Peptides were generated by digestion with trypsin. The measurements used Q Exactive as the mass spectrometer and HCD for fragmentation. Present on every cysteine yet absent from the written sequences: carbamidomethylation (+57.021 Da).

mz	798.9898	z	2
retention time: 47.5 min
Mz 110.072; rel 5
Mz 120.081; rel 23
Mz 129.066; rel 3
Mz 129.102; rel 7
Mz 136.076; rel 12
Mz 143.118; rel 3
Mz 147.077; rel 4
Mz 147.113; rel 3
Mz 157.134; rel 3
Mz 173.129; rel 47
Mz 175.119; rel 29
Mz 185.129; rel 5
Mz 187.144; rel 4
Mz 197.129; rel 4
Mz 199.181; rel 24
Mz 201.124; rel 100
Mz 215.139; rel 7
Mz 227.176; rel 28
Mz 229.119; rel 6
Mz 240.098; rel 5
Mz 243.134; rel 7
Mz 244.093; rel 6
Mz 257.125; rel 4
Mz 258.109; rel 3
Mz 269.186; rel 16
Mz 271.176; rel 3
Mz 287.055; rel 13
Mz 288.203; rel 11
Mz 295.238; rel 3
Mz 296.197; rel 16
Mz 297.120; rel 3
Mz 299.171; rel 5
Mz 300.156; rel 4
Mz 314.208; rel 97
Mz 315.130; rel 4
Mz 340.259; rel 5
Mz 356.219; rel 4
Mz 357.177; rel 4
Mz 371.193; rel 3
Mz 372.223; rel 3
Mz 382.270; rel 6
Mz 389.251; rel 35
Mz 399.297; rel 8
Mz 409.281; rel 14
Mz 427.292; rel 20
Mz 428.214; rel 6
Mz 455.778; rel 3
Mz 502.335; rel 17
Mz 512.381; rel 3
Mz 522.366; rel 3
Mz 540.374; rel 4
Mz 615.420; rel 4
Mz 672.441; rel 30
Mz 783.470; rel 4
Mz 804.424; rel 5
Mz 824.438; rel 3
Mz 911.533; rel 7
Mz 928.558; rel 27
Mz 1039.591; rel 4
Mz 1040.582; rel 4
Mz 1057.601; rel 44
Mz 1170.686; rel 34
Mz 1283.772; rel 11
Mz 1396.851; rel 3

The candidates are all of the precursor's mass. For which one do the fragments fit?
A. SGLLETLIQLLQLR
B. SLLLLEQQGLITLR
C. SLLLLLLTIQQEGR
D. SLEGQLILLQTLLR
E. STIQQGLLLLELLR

Which one? B, SLLLLEQQGLITLR.

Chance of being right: 99%
Ions assigned: 173.129 a2, 175.119 y1, 187.144 internal-IT-CO, 197.129 internal-IT-H2O, 199.181 internal-LL-CO, 201.124 b2, 215.139 internal-IT, 227.176 internal-LL, 240.098 internal-EQ-H2O, 243.134 internal-LE, 257.125 internal-QQ, 258.109 internal-EQ, 271.176 y2-NH3, 288.203 y2, 296.197 b3-H2O, 299.171 internal-QGL, 314.208 b3, 340.259 internal-LLL, 356.219 internal-LLE, 371.193 internal-LEQ, 372.223 y3-NH3, 389.251 y3, 399.297 a4, 409.281 b4-H2O, 427.292 b4, 455.778 y8-H2O++, 502.335 y4, 512.381 a5, 522.366 b5-H2O, 540.374 b5, 615.420 y5, 672.441 y6, 783.470 y7-NH3, 911.533 y8-NH3, 928.558 y8, 1039.591 y9-H2O, 1040.582 y9-NH3, 1057.601 y9, 1170.686 y10, 1283.772 y11, 1396.851 y12